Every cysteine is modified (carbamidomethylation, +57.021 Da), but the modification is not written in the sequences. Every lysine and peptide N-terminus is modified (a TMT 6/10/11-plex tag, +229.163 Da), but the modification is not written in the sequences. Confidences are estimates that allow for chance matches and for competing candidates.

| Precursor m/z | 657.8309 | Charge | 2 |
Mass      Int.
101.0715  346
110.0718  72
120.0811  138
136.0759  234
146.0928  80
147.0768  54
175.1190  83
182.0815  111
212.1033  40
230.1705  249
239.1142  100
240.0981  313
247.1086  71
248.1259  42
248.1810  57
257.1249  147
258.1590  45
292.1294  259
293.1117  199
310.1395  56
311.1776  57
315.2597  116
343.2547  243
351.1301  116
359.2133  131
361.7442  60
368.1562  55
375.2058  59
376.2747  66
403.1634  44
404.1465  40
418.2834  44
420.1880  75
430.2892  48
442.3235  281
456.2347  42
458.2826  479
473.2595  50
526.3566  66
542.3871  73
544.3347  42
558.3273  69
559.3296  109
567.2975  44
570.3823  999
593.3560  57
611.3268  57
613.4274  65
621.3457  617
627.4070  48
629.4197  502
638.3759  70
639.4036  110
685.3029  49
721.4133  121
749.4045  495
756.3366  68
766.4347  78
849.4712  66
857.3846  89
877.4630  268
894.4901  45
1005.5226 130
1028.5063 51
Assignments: 182.0815: y1 +Y, 310.1395: y2 +Q, 857.3846: y6, 359.2133: b1 +E, 458.2826: b2 +V, 621.3457: b3 +Y, 749.4045: b4 +Q, 877.4630: b5 +Q, 1005.5226: b6 +Q, 292.1294: y2-H2O, 293.1117: y2-NH3, 420.1880: y3-H2O, 430.2892: a2, 593.3560: a3, 721.4133: a4, 849.4712: a5, 101.0715: Q immonium, 136.0759: Y immonium, 230.1705: tag ion
First choice: EVYQQQQY (secure)
Mods: only the fixed ones
Formula: C56[13C]4H88N13[15N]O19
Explained intensity: 44%
Backbone bonds with an ion: 7 of 7
Measured neutral mass: 1313.647 Da

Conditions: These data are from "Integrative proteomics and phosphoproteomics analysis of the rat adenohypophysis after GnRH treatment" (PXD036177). This sample is of Rattus norvegicus origin. Conditions of this sample: material: adenohypophysis; multiplexed conditions: negative control and GnRH (gonadorelin) treated. enzyme=trypsin. Instrument used: Q Exactive HF. Fragmentation used: HCD.